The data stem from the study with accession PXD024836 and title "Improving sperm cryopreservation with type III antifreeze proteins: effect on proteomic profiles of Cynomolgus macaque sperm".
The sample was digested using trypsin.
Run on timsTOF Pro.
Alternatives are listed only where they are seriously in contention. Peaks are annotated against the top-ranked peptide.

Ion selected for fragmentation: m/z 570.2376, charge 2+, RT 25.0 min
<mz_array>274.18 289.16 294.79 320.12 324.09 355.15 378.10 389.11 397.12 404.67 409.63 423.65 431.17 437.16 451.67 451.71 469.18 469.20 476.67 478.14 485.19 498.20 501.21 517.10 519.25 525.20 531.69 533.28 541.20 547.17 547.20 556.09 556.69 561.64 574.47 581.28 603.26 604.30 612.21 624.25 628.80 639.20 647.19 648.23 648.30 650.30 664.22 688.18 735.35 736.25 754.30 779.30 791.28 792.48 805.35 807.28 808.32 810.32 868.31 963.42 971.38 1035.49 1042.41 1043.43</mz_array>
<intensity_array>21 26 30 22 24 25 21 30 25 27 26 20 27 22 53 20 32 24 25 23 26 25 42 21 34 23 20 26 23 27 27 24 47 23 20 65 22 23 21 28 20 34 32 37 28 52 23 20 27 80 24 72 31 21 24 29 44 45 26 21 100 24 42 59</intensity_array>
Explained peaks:
- 519.25: y4
- 648.30: y5
- 808.32: y6
- 404.67: y6^2+
- 971.38: y7
- 1042.41: y8
- 736.25: b6
- 807.28: b7
- 779.30: a7
Peptide: PAYC[Carbamidomethyl]EDAWK, confident
Mods: carbamidomethylation on C4
Elemental formula: C51H70N12O16S
Cleavages seen: 7 of 8
Measured neutral mass: 1138.461 Da